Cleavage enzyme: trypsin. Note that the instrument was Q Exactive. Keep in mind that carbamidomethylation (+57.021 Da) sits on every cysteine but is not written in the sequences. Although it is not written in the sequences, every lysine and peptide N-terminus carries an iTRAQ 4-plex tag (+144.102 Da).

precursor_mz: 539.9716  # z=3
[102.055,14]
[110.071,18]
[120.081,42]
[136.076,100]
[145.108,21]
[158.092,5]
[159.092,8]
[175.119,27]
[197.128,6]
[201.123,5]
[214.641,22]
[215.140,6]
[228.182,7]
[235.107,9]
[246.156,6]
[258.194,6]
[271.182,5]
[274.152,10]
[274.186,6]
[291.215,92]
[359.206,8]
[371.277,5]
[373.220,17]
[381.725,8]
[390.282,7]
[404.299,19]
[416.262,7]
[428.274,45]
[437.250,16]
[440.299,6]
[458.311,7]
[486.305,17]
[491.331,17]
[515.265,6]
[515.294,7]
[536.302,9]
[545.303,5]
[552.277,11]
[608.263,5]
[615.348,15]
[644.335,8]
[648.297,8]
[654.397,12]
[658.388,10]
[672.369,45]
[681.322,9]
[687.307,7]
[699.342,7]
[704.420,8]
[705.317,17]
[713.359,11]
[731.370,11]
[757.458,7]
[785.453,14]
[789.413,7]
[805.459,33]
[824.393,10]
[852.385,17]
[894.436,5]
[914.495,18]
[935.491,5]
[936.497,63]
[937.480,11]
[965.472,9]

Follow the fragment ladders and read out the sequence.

Precursor m/z 539.9716, charge 3+, neutral mass 1616.893 Da.

The y series goes from the C-terminus, and its starting value is water plus a proton (19.018):
y1 291.215: +272.197 = K(+144.10)
y2 428.274: +137.059 = H
y4 704.420: +276.146 = a gap, perhaps L/I + Y
From the last y ion to the whole peptide (MH+): 913.48 = a gap, not read here

Start at 1.007 (a proton) and follow the b series from the N-terminus:
b1 274.152: +273.145 = E with the terminal +144.10
b2 373.220: +99.068 = V
b3 486.305: +113.085 = L/I
b4 615.348: +129.043 = E
b5 672.369: +57.021 = G
b6 785.453: +113.084 = L/I
b7 914.495: +129.042 = E

That gives EVLEGLE[276.146]HK; these steps do not settle the rest. Each L may be isoleucine.

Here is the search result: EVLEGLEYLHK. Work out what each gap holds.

276.146 = YL (calculated 276.147)
Peptide mass: 1616.902 Da (calculated).

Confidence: confident, 99%
Ions assigned:
* 291.215 = y1
* 428.274 = y2
* 214.641 = y2²⁺
* 271.182 = y3²⁺
* 704.420 = y4
* 274.152 = b1
* 373.220 = b2
* 486.305 = b3
* 615.348 = b4
* 672.369 = b5
* 785.453 = b6
* 914.495 = b7
* 274.186 = y1-NH3
* 246.156 = a1
* 458.311 = a3
* 757.458 = a6
* 102.055 = imm. E
* 110.071 = imm. H
* 136.076 = imm. Y
* 145.108 = intact tag
* 215.140 = y2²⁺ 13C